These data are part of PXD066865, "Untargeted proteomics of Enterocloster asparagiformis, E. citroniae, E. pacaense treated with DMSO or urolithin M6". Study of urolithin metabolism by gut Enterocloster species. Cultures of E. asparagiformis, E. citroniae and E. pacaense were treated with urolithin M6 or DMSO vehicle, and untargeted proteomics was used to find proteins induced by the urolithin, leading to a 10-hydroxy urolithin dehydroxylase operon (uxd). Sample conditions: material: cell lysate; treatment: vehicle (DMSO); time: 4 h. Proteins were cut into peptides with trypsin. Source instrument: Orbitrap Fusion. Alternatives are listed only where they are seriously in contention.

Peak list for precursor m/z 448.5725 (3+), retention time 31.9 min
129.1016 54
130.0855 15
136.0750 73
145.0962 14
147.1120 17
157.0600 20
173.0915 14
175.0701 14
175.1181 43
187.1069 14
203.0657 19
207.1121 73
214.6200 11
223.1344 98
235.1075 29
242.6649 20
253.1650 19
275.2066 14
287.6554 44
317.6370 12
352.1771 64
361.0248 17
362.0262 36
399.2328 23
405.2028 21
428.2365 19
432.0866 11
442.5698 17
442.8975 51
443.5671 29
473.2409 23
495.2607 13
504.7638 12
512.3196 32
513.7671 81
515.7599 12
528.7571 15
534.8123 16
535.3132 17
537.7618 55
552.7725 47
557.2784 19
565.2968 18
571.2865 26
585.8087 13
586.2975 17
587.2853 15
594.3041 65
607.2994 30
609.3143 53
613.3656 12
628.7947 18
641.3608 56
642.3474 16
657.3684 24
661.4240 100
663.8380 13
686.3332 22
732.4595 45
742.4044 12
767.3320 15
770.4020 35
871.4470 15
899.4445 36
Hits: {"LRELEEENRR": "99%"}
Monoisotopic mass: 1342.6953 Da
Precursor mass error: +0.3 ppm
Cleavages seen: 7 of 9
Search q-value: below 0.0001
Protein: Uncharacterized protein (CLOSTASPAR_03031, C0D194)
Location: 12-21
Measured neutral mass: 1342.696 Da
Order taken from the database: L1-R2, N8-R9
Peak annotations: 175.1181 y_1; 223.1344 y_3++; 287.6554 y_4++; 352.1771 y_5++; 473.2409 y_7++; 537.7618 y_8++; 399.2328 b_3; 512.3196 b_4; 641.3608 b_5; 770.4020 b_6; 899.4445 b_7; 428.2365 y_3-NH3; 214.6200 y_3-NH3++; 557.2784 y_4-NH3; 528.7571 y_8-H2O++; 607.2994 y_9-NH3++; 253.1650 b_2-NH3; 613.3656 a_5; 742.4044 a_6; 871.4470 a_7; 442.5698 precursor-H2O+++; 442.8975 precursor-NH3+++